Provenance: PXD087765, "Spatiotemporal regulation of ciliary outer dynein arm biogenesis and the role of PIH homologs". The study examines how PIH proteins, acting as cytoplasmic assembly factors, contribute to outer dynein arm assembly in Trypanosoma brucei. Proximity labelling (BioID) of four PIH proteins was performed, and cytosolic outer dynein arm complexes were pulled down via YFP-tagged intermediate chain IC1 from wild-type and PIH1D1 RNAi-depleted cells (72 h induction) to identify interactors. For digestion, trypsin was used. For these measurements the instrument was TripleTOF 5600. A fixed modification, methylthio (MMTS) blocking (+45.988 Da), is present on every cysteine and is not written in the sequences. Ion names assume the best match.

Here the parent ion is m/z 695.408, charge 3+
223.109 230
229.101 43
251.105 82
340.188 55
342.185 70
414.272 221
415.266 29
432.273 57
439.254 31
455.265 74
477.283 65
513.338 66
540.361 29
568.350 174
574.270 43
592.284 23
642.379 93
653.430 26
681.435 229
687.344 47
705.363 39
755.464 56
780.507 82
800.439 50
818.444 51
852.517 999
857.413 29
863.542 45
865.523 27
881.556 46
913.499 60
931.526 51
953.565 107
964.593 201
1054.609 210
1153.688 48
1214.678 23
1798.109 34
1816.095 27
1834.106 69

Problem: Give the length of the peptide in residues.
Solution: It contains 19 residues.

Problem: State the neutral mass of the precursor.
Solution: 2083.202 Da, obtained as 3 × (m/z − 1.00728).

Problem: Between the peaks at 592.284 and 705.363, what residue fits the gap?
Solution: Here the gap is 113.079, a match for leucine or isoleucine (L/I) with its residue mass of 113.084.

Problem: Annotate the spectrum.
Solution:
414.272: y4
513.338: y5
642.379: y6
755.464: y7
852.517: y8
953.565: y9
477.283: y9++
1054.609: y10
1153.688: y11
1834.106: y17
251.105: b2
592.284: b5
705.363: b6
818.444: b7
931.526: b8
1816.095: y17-H2O
574.270: b5-H2O
687.344: b6-H2O
800.439: b7-H2O
1214.678: b11-H2O
223.109: a2
229.101: int. PM
340.188: int. PLE
342.185: int. PML
439.254: int. PLEV
455.265: int. PMLL
568.350: int. PMLLL
681.435: int. PMLLLL

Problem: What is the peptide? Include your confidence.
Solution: SYPMLLLLVTTPLEVPVAK (almost certain, 99%)